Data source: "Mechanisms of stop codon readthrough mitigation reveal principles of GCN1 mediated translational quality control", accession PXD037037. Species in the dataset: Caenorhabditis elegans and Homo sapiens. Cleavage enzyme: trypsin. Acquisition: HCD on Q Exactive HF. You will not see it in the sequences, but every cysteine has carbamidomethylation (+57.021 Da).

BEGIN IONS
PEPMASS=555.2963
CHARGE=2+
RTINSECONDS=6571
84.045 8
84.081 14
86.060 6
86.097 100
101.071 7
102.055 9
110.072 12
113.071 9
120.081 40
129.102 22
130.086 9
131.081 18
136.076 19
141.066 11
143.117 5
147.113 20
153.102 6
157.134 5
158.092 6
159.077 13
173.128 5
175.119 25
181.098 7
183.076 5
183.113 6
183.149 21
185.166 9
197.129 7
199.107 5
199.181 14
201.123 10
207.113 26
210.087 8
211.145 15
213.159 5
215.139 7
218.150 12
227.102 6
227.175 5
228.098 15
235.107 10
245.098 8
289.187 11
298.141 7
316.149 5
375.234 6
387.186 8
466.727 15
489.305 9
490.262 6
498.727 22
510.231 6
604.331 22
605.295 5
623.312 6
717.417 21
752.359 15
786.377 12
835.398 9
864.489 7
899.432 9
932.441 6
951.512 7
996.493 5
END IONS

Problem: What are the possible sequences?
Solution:
- GTSFLDSLAAK (near certain)

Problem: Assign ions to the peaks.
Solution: 86.097 -> imm(L/I), 120.081 -> imm(F), 207.113 -> int. SF-CO, 604.331 -> y6, 129.102 -> y1-H2O, 717.417 -> y7, 147.113 -> y1, 131.081 -> a2, 228.098 -> b3-H2O, 84.081 -> imm(K-NH3), 159.077 -> b2, 218.150 -> y2, 289.187 -> y3, 141.066 -> b2-H2O, 235.107 -> int. SF, 201.123 -> y2-NH3, 489.305 -> y5, 130.086 -> y1-NH3, 387.186 -> int. DSLA, 951.512 -> y9, 864.489 -> y8, 298.141 -> int. LDS-H2O, 316.149 -> int. LDS

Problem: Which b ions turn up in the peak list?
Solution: b2.

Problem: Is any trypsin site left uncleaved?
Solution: There are none.